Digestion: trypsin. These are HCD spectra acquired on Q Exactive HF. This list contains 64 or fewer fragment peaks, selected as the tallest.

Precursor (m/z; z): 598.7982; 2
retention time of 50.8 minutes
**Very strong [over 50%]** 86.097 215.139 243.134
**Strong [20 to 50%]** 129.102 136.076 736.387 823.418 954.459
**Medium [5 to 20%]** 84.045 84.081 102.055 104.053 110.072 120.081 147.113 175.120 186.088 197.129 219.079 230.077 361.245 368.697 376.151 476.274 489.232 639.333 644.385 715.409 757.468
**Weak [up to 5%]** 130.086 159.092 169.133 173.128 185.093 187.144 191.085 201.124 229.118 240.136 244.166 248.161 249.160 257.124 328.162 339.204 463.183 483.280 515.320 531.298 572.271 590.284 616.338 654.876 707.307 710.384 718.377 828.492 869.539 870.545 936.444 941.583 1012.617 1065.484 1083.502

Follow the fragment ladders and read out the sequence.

The precursor, m/z 598.7982 with charge state 2+, has neutral mass 1195.582 Da.

Starting from water plus a proton (19.018), the y series reads from the C-terminus:
y1 147.113: +128.095 = K
y2 248.161: +101.048 = T
y3 361.245: +113.084 = L/I
y4 476.274: +115.029 = D
y5 639.333: +163.059 = Y
y6 736.387: +97.054 = P
y7 823.418: +87.031 = S
y8 954.459: +131.041 = M
y9 1083.502: +129.043 = E
Whole peptide (MH+) minus the last y ion: 113.09 = L/I

matched_peptide = LEMSPYDLTK; calculated_mass = 1195.579 Da. Telling L from I takes more than these masses.

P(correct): 99%
Fragment matches: 147.113 y(1); 248.161 y(2); 361.245 y(3); 476.274 y(4); 639.333 y(5); 736.387 y(6); 368.697 y(6)^2+; 823.418 y(7); 954.459 y(8); 1083.502 y(9); 243.134 b(2); 129.102 y(1)-H2O; 130.086 y(1)-NH3; 718.377 y(6)-H2O; 936.444 y(8)-H2O; 1065.484 y(9)-H2O; 215.139 a(2); 590.284 precursor-NH3^2+; 185.093 int(SP); 191.085 int(MS-CO); 201.124 int(DL-CO); 219.079 int(MS); 229.118 int(DL); 376.151 int(PYD); 463.183 int(SPYD); 489.232 int(PYDL); 84.045 imm E-H2O; 84.081 imm K-NH3; 86.097 imm L/I; 102.055 imm E; 104.053 imm M; 136.076 imm Y